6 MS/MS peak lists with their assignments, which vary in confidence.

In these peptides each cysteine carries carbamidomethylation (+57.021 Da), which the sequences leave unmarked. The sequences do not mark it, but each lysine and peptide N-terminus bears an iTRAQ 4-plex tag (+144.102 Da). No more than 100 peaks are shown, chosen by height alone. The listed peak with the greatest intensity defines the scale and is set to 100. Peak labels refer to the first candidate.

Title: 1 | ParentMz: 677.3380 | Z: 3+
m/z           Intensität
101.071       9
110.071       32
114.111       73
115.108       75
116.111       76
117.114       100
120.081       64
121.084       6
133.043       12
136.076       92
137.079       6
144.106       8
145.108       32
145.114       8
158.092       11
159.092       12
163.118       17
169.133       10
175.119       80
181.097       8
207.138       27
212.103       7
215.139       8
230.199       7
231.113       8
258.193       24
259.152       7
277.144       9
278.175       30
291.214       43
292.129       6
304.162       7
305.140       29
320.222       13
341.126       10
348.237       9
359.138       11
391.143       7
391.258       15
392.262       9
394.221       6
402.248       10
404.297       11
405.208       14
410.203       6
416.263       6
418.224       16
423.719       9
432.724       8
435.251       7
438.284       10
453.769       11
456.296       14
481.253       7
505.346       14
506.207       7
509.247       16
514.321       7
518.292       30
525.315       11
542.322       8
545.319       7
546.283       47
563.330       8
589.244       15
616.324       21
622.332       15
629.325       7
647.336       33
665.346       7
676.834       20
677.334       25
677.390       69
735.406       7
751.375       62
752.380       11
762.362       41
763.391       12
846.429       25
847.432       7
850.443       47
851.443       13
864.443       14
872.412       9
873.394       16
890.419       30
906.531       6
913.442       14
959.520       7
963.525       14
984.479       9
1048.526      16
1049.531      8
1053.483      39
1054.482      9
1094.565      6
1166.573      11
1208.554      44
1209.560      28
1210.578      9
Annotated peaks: 101.071 (immonium Q), 114.111 (reporter), 115.108 (reporter), 116.111 (reporter), 117.114 (reporter), 120.081 (immonium F), 121.084 (immonium F 13C), 133.043 (immonium C(cam)), 136.076 (immonium Y), 137.079 (immonium Y 13C), 145.108 (cleaved tag), 158.092 (y1-NH3), 175.119 (y1), 230.199 (a1), 258.193 (b1), 304.162 (y2), 341.126 (int(PTC-H2O)), 359.138 (int(PTC)), 405.208 (y3), 438.284 (b3-H2O), 456.296 (b3), 506.207 (int(PTCF)), 518.292 (y4), 616.324 (b4), 629.325 (y5-H2O), 647.336 (y5), 677.334 (precursor³⁺), 762.362 (y6), 763.391 (b5), 846.429 (b6-H2O), 847.432 (b6-H2O 13C), 864.443 (b6), 872.412 (y7-H2O), 873.394 (y7-NH3), 890.419 (y7), 959.520 (b7-H2O), 1053.483 (y8), 1054.482 (y8 13C), 1166.573 (y9)
Putative IDs: {"IPTCFTLYQDEITER": "secure, 99%"}
Calculated mass: 2028.9948 Da; Organism: Mus musculus

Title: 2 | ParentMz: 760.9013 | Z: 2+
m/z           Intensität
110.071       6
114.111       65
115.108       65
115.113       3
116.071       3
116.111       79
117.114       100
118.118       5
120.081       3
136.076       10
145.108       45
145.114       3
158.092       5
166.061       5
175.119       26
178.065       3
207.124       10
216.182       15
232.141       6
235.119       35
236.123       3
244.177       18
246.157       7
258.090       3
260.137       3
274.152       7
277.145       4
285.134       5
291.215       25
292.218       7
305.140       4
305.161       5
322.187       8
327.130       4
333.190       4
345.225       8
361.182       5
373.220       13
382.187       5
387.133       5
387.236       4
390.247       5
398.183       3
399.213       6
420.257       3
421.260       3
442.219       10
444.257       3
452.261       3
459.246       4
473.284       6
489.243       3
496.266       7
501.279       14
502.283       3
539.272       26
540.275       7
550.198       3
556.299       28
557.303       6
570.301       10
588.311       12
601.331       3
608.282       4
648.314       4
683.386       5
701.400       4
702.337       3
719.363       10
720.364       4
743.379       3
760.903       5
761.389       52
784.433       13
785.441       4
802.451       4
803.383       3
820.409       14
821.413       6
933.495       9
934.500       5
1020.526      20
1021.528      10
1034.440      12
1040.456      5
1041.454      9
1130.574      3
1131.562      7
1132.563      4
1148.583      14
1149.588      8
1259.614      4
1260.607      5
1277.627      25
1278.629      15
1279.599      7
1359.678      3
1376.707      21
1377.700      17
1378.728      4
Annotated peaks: 110.071 (immonium H), 114.111 (reporter), 115.108 (reporter), 115.113 (reporter), 116.111 (reporter), 117.114 (reporter), 118.118 (reporter 13C), 120.081 (immonium F), 136.076 (immonium Y), 145.108 (cleaved tag), 158.092 (y1-NH3), 175.119 (y1), 207.124 (int(PH-CO)), 216.182 (a1), 235.119 (int(PH)), 236.123 (int(PH) 13C), 244.177 (b1), 285.134 (int(HF)), 305.161 (y2-NH3), 322.187 (y2), 345.225 (a2), 373.220 (b2), 382.187 (int(PHF)), 398.183 (int(YPH)), 442.219 (y3-NH3), 459.246 (y3), 473.284 (a3), 501.279 (b3), 502.283 (b3 13C), 539.272 (y4-NH3), 540.275 (y4-NH3 13C), 556.299 (y4), 557.303 (y4 13C), 570.301 (b4-H2O), 588.311 (b4), 683.386 (b5-H2O), 701.400 (b5), 702.337 (y5-NH3), 719.363 (y5), 720.364 (y5 13C), 760.903 (precursor²⁺), 784.433 (b6-H2O), 785.441 (b6-H2O 13C), 803.383 (y6-NH3), 820.409 (y6), 821.413 (y6 13C), 933.495 (y7), 934.500 (y7 13C), 1020.526 (y8), 1021.528 (y8 13C), 1130.574 (y9-H2O), 1131.562 (y9-NH3), 1132.563 (y9-NH3 13C), 1148.583 (y9), 1149.588 (y9 13C), 1259.614 (y10-H2O), 1260.607 (y10-NH3), 1277.627 (y10), 1278.629 (y10 13C)
Putative IDs: {"VEQSLTYPHFR": "secure, 99%"}
Calculated mass: 1519.7905 Da; Organism: Mus musculus

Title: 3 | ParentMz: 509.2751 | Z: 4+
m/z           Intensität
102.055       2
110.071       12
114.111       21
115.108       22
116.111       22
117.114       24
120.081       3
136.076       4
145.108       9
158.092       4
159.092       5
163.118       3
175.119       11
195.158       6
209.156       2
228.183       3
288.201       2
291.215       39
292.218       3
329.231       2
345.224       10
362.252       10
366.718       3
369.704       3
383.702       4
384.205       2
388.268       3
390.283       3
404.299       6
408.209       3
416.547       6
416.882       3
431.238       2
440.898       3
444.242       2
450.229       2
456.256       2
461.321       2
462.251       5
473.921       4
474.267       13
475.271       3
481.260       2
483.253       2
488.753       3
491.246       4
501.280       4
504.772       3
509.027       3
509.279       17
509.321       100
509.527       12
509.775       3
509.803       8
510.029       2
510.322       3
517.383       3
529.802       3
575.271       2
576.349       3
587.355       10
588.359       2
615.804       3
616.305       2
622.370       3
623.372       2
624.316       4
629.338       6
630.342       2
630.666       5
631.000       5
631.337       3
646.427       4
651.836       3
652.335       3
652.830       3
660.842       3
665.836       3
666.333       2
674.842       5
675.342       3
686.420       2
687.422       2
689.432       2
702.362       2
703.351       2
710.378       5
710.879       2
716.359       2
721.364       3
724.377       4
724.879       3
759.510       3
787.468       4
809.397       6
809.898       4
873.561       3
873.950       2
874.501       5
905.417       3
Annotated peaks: 102.055 (immonium E), 114.111 (reporter), 115.108 (reporter), 116.111 (reporter), 117.114 (reporter), 145.108 (cleaved tag), 158.092 (y1-NH3), 159.092 (immonium W), 175.119 (y1), 209.156 (b1²⁺), 288.201 (y2), 345.224 (y3), 366.718 (b3²⁺), 416.547 (b7³⁺), 416.882 (b7³⁺ 13C), 431.238 (b4²⁺), 450.229 (b8³⁺), 456.256 (y4-H2O), 474.267 (y4), 475.271 (y4 13C), 483.253 (b9³⁺), 488.753 (b5²⁺), 504.772 (precursor-H2O⁴⁺), 509.279 (precursor⁴⁺), 509.527 (precursor⁴⁺ 13C), 509.775 (precursor⁴⁺ 13C2), 510.029 (precursor⁴⁺ 13C3), 529.802 (y9²⁺), 587.355 (y5), 588.359 (y5 13C), 615.804 (b7-NH3²⁺), 616.305 (b7-NH3²⁺ 13C), 624.316 (b7²⁺), 651.836 (y11²⁺), 652.335 (y11²⁺ 13C), 665.836 (b8-H2O²⁺), 666.333 (b8-H2O²⁺ 13C), 674.842 (b8²⁺), 675.342 (b8²⁺ 13C), 686.420 (y6), 716.359 (y12²⁺), 724.377 (b9²⁺), 724.879 (b9²⁺ 13C), 787.468 (y7), 809.397 (y13²⁺), 809.898 (y13²⁺ 13C), 873.950 (b12²⁺)
Putative IDs: {"KWEEDRDTVIEGLR": "secure, 99%"}
Calculated mass: 2033.0785 Da; Organism: Mus musculus

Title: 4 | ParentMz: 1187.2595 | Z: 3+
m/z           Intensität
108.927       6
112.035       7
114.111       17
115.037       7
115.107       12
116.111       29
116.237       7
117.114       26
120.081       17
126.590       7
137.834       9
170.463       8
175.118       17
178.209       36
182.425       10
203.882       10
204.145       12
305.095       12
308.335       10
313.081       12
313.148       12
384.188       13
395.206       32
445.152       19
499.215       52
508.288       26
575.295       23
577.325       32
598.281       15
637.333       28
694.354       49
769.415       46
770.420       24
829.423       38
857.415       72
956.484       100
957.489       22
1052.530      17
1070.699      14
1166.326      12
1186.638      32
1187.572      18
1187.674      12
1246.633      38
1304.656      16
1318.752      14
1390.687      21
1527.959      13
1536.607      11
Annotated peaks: 114.111 (reporter), 115.107 (reporter), 116.111 (reporter), 117.114 (reporter), 120.081 (immonium F), 175.118 (y1), 204.145 (a1), 313.148 (int(PSQ)), 384.188 (int(PSQA)), 395.206 (b2), 499.215 (int(PSQAD)), 508.288 (b3), 575.295 (y10²⁺), 598.281 (int(PSQADV)), 637.333 (b4), 694.354 (b5), 769.415 (y6), 770.420 (y6 13C), 829.423 (a6), 857.415 (b6), 956.484 (b7), 957.489 (b7 13C), 1052.530 (y9), 1246.633 (y11), 1390.687 (y13)
Putative IDs: {"SYIEGYVPSQADVAVFEAVSGPPPADLCHALR": "probable, 90%"}
Calculated mass: 3558.7575 Da; Organism: Mus musculus

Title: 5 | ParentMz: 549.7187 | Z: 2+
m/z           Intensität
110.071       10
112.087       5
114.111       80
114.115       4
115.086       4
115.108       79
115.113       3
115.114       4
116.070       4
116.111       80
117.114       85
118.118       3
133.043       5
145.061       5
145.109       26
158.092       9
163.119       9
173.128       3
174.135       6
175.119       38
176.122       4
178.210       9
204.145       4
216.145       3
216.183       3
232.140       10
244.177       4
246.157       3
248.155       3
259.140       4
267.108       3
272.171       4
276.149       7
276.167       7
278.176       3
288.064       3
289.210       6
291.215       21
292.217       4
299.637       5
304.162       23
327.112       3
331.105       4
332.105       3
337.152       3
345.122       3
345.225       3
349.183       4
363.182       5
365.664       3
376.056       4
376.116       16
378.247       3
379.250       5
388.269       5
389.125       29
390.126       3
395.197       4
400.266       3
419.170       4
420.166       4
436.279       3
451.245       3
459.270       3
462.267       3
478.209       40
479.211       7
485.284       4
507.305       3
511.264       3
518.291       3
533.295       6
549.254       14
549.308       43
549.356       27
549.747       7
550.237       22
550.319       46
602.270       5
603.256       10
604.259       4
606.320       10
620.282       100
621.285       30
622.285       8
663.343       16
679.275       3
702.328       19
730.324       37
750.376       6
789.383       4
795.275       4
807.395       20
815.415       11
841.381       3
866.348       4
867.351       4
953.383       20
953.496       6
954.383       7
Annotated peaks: 112.087 (immonium R-NH3), 114.111 (reporter), 114.115 (reporter), 115.108 (reporter), 115.113 (reporter), 115.114 (reporter), 116.111 (reporter), 117.114 (reporter), 118.118 (reporter 13C), 133.043 (immonium C(cam)), 145.109 (cleaved tag), 158.092 (y1-NH3), 175.119 (y1), 176.122 (y1 13C), 304.162 (y2), 420.166 (b2), 679.275 (y5), 795.275 (b5)
Putative IDs: {"CDMEDER": "favoured, 70%"}

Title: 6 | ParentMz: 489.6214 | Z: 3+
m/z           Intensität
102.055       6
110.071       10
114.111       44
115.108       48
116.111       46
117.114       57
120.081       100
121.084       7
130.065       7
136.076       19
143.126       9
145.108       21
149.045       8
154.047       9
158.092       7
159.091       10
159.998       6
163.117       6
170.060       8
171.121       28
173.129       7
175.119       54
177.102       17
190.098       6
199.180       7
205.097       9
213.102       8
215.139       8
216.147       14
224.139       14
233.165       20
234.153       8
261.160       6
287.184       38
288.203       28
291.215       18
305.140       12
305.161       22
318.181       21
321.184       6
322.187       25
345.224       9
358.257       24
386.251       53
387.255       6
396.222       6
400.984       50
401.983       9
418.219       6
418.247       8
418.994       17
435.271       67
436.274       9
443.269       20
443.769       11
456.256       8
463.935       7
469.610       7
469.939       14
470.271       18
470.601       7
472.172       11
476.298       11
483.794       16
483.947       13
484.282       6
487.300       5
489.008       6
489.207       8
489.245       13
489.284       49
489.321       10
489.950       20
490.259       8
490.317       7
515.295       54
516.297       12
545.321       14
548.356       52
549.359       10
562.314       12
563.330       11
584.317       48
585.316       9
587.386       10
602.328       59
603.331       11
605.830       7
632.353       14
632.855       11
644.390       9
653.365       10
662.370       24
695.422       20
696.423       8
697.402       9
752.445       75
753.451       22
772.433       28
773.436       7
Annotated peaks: 102.055 (immonium E), 114.111 (reporter), 115.108 (reporter), 116.111 (reporter), 117.114 (reporter), 120.081 (immonium F), 121.084 (immonium F 13C), 145.108 (cleaved tag), 158.092 (y1-NH3), 175.119 (y1), 177.102 (int(GF-CO)), 205.097 (int(GF)), 216.147 (b1), 233.165 (int(FI-CO)), 261.160 (int(FI)), 287.184 (b2), 305.161 (y2-NH3), 318.181 (int(LGF)), 322.187 (y2), 358.257 (a3), 386.251 (b3), 387.255 (b3 13C), 418.247 (y3-NH3), 435.271 (y3), 436.274 (y3 13C), 483.947 (precursor-NH3³⁺), 484.282 (precursor-NH3³⁺ 13C), 487.300 (a4), 515.295 (b4), 516.297 (b4 13C), 548.356 (y4), 549.359 (y4 13C), 584.317 (b5-H2O), 585.316 (b5-H2O 13C), 602.328 (b5), 603.331 (b5 13C), 695.422 (y5), 696.423 (y5 13C), 697.402 (b6-H2O), 752.445 (y6), 753.451 (y6 13C), 772.433 (b7), 773.436 (b7 13C)
Putative IDs: {"AAVESLGFILFR": "secure, 99%"}
Calculated mass: 1465.8415 Da; Organism: Mus musculus

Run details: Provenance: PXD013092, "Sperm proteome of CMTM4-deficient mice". The sample was taken from Mus musculus. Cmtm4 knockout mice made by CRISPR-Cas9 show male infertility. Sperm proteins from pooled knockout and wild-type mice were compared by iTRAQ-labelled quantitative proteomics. Recorded for this sample: material: sperm; itraq mix: Cmtm4 knockout and wild type. Enzyme used for proteolysis: trypsin. For these measurements the instrument was Q Exactive.